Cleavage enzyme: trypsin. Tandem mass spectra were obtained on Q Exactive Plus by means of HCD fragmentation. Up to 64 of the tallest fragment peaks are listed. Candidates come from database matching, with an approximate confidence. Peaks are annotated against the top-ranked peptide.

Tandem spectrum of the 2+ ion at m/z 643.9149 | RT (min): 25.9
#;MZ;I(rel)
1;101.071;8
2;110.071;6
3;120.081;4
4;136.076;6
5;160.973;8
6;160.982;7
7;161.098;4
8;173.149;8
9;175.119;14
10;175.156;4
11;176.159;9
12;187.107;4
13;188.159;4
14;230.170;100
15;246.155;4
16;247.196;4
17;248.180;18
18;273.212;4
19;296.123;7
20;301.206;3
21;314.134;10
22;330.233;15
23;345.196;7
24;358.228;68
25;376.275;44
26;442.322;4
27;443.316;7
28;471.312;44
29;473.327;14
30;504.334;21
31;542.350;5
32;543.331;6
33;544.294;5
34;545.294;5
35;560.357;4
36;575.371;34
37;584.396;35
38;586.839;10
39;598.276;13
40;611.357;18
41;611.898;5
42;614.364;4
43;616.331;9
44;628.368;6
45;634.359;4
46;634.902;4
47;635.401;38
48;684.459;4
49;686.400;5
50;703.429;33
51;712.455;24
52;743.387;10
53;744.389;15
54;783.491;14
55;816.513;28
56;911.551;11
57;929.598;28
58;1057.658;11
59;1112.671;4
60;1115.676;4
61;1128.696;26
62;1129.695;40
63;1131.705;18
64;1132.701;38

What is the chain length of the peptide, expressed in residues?
Number of residues: 7.

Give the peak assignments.
mz,ion
101.071,immonium Q
230.170,tag ion
330.233,a1
358.228,b1
376.275,y1
443.316,a2
471.312,b2
504.334,y2
575.371,y3
584.396,b3
634.902,precursor-18^2
635.401,precursor-17^2
684.459,a4
686.400,y4-17
703.429,y4
712.455,b4
783.491,b5
816.513,y5
911.551,b6
929.598,y6

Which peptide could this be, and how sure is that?
(tmt)-QLLQAQK(tmt)
Confidence: 99%

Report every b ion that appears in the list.
b1, b2, b3, b4, b5 and b6.